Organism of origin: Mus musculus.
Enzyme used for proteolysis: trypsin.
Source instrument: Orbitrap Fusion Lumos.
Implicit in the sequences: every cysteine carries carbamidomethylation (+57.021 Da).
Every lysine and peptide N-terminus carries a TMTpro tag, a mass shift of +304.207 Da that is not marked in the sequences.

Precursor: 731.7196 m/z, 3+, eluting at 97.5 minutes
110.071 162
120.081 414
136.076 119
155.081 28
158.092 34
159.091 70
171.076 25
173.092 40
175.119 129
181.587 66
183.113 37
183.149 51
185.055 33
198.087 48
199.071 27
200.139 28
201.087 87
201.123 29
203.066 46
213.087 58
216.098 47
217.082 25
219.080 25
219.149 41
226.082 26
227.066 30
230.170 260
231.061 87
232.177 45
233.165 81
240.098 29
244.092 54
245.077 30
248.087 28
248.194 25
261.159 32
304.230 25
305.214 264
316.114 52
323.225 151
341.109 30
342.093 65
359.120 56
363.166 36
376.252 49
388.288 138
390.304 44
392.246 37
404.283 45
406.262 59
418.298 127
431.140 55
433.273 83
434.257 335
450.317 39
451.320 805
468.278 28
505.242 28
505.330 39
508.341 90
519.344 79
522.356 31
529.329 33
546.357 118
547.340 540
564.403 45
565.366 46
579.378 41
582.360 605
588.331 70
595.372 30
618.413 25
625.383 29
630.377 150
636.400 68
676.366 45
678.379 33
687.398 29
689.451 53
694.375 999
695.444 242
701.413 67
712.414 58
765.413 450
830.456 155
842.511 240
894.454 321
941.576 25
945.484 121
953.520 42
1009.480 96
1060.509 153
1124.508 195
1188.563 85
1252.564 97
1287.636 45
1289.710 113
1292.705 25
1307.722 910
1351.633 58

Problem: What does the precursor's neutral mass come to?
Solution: Mass (neutral) 2192.137 Da, computed as (m/z − 1.00728) × 3.

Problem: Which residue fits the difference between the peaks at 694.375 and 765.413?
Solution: The spacing comes out at 71.038. That corresponds to alanine (A), residue mass 71.037.

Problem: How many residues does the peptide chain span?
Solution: Residues: 13.

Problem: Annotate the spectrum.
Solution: imm F = 120.081, int AE-CO = 173.092, int AE = 201.087, int DD-CO = 203.066, int DQ-CO = 216.098, int ED-CO = 217.082, int M[+15.9949]A = 219.080, int ED-H2O = 227.066, int DD = 231.061, int FL-CO = 233.165, int DQ = 244.092, int ED = 245.077, int FL = 261.159, intact tag = 305.214, int AED = 316.114, int DDQ = 359.120, a1 = 406.262, int AEDD = 431.140, b1 = 434.257, y1 = 451.320, a2 = 519.344, b2-H2O = 529.329, b2 = 547.340, y2 = 582.360, b3-CH4SO = 630.377, b3-H2O = 676.366, b3 = 694.375, y3 = 695.444, b4-CH4SO = 701.413, b4 = 765.413, b5-CH4SO = 830.456, y4 = 842.511, b5 = 894.454, y5 = 941.576, b6-CH4SO = 945.484, b6 = 1009.480, b7-CH4SO = 1060.509, b7 = 1124.508, b8-CH4SO = 1188.563, b8 = 1252.564, b9-CH4SO = 1287.636, b9 = 1351.633

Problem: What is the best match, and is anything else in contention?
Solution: EIM[+15.9949]AEDDQVFLMK 0.99

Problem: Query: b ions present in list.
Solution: b1, b2, b3, b4, b5, b6, b7, b8 and b9.